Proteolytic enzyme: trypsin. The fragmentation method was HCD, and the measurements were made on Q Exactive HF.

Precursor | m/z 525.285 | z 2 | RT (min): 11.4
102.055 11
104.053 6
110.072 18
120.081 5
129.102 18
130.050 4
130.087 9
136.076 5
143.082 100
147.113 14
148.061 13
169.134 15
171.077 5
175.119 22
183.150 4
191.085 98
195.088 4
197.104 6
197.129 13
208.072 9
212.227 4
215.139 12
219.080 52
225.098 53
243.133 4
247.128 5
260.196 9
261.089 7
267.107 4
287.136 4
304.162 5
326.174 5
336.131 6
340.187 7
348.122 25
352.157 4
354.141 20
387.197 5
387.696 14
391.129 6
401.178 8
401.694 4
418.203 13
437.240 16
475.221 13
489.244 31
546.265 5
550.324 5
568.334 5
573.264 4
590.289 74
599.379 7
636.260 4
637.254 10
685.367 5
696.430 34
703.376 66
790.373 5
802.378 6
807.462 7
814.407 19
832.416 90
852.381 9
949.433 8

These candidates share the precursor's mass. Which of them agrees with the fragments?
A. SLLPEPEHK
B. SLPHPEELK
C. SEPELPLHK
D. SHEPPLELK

D, sequence SHEPPLELK. b and y ions with a match: 1 for A, 3 for B, 1 for C and 7 for D.

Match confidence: 0.98
Labelled peaks:
E immonium 102.055
H immonium 110.072
y1-H2O+ 129.102
y1-NH3+ 130.087
y1+ 147.113
a2+ 197.104
b2+ 225.098
y2+ 260.196
b3-H2O+ 336.131
b3+ 354.141
y5+ 599.379
y6+ 696.430
b7+ 790.373
y7-H2O+ 807.462